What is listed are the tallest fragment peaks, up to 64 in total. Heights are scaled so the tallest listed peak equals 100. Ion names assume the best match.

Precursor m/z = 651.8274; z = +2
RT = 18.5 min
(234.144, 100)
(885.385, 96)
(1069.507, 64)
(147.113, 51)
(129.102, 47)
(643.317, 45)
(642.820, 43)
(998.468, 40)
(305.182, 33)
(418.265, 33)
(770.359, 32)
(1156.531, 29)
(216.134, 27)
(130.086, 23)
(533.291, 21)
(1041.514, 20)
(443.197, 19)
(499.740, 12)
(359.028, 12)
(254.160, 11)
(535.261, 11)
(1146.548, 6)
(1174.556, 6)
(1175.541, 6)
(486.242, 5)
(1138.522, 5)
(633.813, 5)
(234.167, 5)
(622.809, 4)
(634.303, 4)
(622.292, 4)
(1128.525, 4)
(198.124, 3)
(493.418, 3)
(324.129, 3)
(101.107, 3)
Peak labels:
ion	m/z
y1 +K	147.113
y2 +S	234.144
y3 +A	305.182
y4 +L	418.265
y5 +D	533.291
y10	1146.548
b2 +RP	254.160
b6	770.359
b7 +D	885.385
b7²⁺	443.197
b8 +L	998.468
b8²⁺	499.740
b9 +A	1069.507
b9²⁺	535.261
b10 +S	1156.531
y1-H2O	129.102
y1-NH3	130.086
y2-H2O	216.134
y10-H2O	1128.525
b10-H2O	1138.522
a9	1041.514
precursor-H2O²⁺	642.820
precursor-NH3²⁺	643.317
imm(K)	101.107
Best match: RPQC[Carbamidomethyl]LDDLASK
How sure: 99%
Chemical formula: C53H91N17O19S
Error: +0.4 ppm
Intensity explained: 93%
Backbone bonds with an ion: 7 of 10
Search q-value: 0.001
Species: Nezara viridula

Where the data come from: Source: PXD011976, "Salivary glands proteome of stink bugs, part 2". Organism(s): Nezara viridula. The sample: material: salivary glands; sex and stage: mature female; extract: soluble protein extract, trypsin digest. The enzyme used for digestion was trypsin. The data come from Q Exactive Plus.